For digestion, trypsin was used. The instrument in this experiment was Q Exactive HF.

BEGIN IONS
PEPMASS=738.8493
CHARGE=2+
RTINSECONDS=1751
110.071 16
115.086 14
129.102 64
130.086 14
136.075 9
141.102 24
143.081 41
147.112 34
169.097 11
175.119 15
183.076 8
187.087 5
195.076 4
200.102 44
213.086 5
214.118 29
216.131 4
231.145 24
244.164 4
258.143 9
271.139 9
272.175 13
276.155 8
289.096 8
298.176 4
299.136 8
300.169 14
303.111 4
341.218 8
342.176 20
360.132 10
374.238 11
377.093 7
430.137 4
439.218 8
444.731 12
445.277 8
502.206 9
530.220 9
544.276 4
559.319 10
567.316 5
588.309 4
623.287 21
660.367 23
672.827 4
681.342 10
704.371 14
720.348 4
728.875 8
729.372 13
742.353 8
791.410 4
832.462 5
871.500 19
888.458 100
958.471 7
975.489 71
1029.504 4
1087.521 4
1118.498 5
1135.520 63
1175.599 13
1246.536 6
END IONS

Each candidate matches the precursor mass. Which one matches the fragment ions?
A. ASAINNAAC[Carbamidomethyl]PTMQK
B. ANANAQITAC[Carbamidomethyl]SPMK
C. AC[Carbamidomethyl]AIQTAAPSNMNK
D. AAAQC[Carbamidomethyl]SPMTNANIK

D, sequence AAAQC[Carbamidomethyl]SPMTNANIK.

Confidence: firm
Fragment matches: a2 (115.086), y1-18 (129.102), y1-17 (130.086), b2 (143.081), y1 (147.112), int(AQ) (200.102), b3 (214.118), int(AAQ) (271.139), int(QC[Carbamidomethyl]) (289.096), b4 (342.176), int(AQC[Carbamidomethyl]) (360.132), y3 (374.238), y8^2+ (444.731), y4 (445.277), b5 (502.206), y5 (559.319), y11-18^2+ (623.287), y6 (660.367), y7 (791.410), y8 (888.458), y9-17 (958.471), y9 (975.489), y10-17 (1118.498), y10 (1135.520)